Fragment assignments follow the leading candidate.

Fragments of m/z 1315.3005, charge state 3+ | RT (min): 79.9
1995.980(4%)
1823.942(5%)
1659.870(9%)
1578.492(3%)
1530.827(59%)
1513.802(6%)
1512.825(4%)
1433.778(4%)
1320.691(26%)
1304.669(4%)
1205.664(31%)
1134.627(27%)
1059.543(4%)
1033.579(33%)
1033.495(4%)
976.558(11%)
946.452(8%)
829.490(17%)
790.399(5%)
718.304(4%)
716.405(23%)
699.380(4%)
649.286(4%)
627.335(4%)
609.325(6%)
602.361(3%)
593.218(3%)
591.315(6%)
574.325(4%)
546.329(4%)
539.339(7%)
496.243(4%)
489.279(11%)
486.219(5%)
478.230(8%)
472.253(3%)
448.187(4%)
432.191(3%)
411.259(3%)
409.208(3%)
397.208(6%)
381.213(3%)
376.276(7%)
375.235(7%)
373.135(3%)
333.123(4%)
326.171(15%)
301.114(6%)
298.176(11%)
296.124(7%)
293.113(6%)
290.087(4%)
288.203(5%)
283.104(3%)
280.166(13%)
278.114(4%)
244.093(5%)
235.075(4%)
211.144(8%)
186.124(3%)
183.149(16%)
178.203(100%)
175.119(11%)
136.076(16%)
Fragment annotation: y1 175.12 | y2 288.20 | y3 375.24 | y4 489.28 | y5 602.36 | y6 716.41 | y7 829.49 | y8 976.56 | y9 1033.58 | y10 1134.63 | y11 1205.66 | y12 1320.69 | y13 1433.78 | y14 1530.83 | y15 1659.87 | b6 627.34 | b7 790.40 | y4-NH3 472.25 | y6-NH3 699.38 | y14-H2O 1512.83 | y14-NH3 1513.80 | b3-H2O 296.12 | b4-H2O 409.21 | b5-H2O 496.24 | b6-H2O 609.33 | int PL-CO 183.15 | int PL 211.14 | int SM[+15.9949] 235.08 | int NE 244.09 | int YN 278.11 | int SPL-H2O 280.17 | int YE 293.11 | int SPL 298.18 | int QGD 301.11 | int PID 326.17 | int NEE 373.14 | int PIDA 397.21 | int PLSL 411.26 | int VSM[+15.9949]N 448.19 | int SLYN 478.23 | int NEEL 486.22 | int PLSLY 574.33 | imm. Y 136.08
ID: ESPLSLYNEELVSM[+15.9949]NVQGDYEPIDATGFININSLR
Reliability: 99%
Calculated mass: 3942.8833 Da | Mass error: -0.9 ppm | Intensity explained: 71% | Bond coverage: 17 of 34 | Protein: Argininosuccinate synthase (Ass1, P16460) | Residues: 364-398 | Taxon: Mus musculus

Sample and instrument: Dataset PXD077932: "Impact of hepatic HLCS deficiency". Organism: Mus musculus. Sample details: run type: fraction series; material: liver; genotype: Hlcs floxed; time: 24 h fasted; tmt mix: eGFP-injected control and iCre-injected Hlcs liver knockout; fraction: 15. The sample was digested using trypsin. The fragmentation method was HCD, and the measurements were made on Orbitrap Fusion Lumos.